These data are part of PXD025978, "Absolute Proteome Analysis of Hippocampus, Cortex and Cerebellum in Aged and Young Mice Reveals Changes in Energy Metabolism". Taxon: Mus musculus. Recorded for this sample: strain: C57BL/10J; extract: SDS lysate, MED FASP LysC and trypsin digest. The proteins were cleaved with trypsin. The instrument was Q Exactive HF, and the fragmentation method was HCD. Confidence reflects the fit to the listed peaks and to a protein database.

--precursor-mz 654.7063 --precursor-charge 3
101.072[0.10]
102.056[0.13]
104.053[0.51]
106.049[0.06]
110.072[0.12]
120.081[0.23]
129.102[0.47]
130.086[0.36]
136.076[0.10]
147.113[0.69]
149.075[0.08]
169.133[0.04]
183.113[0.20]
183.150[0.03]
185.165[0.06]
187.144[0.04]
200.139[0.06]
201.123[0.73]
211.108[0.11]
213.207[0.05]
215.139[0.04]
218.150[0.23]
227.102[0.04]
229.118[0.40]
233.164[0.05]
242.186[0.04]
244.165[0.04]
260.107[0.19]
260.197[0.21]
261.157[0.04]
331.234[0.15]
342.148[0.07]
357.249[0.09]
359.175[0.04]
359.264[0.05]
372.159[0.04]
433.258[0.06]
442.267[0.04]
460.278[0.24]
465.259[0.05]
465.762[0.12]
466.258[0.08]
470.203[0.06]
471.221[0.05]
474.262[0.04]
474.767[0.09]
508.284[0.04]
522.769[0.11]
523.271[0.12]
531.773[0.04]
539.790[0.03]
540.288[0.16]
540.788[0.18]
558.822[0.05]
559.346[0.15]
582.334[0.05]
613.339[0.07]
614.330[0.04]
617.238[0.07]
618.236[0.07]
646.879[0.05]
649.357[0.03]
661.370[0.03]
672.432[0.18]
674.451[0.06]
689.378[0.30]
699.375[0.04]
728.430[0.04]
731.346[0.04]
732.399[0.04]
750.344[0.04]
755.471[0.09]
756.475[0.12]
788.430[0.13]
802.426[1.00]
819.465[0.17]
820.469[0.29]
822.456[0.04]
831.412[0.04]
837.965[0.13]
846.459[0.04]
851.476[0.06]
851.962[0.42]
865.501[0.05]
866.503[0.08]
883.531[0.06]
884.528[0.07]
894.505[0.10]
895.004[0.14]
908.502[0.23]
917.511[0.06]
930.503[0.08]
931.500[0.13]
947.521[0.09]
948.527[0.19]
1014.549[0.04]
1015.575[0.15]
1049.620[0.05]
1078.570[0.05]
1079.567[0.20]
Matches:
1) LMRAIRVFEFGGPEVLK - 90%
Mass error: +2.5 ppm | Bond coverage: 6 of 16 | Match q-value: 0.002 | Protein: Quinone oxidoreductase (Cryz, P47199) | Location: 7-23 | Neutral mass: 1961.097 Da
Interpreted peaks: E immonium 102.06 | M immonium 104.05 | F immonium 120.08 | y1-H2O 129.10 | y1-NH3 130.09 | y1 147.11 | b3 2+ 201.12 | y2-H2O 242.19 | y2 260.20 | y3 359.26 | b9 2+ 558.82 | b12 2+ 689.38 | b14 2+ 802.43 | b15 2+ 851.96 | b16 2+ 908.50
Looks chimeric with: EVMQM(ox)LVELAK, 2+, precursor 653.84. Ions: y2 218.15 | b2 229.12 | y3 331.23 | y4 460.28 | y5 559.35 | y6 672.43 | y7 819.47 | y8 947.52 | y9 1078.57